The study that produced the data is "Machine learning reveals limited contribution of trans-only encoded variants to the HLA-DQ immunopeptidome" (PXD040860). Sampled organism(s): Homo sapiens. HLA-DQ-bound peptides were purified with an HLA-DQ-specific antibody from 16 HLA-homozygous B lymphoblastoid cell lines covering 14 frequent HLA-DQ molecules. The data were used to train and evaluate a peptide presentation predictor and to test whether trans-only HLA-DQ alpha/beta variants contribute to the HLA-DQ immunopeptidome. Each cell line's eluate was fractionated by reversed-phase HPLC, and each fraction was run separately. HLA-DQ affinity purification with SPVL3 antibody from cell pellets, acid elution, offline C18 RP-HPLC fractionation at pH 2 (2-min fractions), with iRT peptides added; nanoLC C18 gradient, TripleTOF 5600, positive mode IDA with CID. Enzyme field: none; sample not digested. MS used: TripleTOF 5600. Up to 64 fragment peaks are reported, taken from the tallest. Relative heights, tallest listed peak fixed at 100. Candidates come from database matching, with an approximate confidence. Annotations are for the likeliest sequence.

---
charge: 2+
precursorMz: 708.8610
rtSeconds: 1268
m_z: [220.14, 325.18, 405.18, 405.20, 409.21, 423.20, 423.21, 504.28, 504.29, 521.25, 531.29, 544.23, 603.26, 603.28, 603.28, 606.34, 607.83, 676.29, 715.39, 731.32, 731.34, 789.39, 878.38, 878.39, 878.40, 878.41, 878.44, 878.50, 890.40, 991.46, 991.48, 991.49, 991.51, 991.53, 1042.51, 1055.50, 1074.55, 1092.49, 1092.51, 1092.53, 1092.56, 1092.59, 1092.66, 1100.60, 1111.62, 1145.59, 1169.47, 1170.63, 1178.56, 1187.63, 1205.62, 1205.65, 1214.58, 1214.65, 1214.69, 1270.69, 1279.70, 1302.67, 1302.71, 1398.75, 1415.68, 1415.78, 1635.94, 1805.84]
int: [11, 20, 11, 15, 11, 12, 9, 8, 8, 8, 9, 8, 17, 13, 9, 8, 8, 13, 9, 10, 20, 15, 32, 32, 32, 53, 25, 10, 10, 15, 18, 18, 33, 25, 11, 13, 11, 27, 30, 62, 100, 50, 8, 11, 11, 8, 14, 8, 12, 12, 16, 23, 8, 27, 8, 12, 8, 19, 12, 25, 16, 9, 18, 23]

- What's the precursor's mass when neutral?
  (m/z − 1.00728) × 2 = 1415.707 Da.

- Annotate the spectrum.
  603.28 -> y5, 731.34 -> y6 +Q, 878.40 -> y7 +F, 991.48 -> y8 +I, 1092.53 -> y9 +T, 1205.62 -> y10 +I, 1302.67 -> y11 +P, 325.18 -> b3 +NPI, 1214.65 -> b10, 607.83 -> b10²⁺, 1074.55 -> y9-H2O, 1187.63 -> y10-H2O, 409.21 -> b4-NH3, 405.18 -> internal FQE

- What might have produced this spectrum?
  NPITIFQERDPS, probability 99%

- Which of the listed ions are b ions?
  b3 and b10.

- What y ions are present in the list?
  y5, y6, y7, y8, y9, y10 and y11.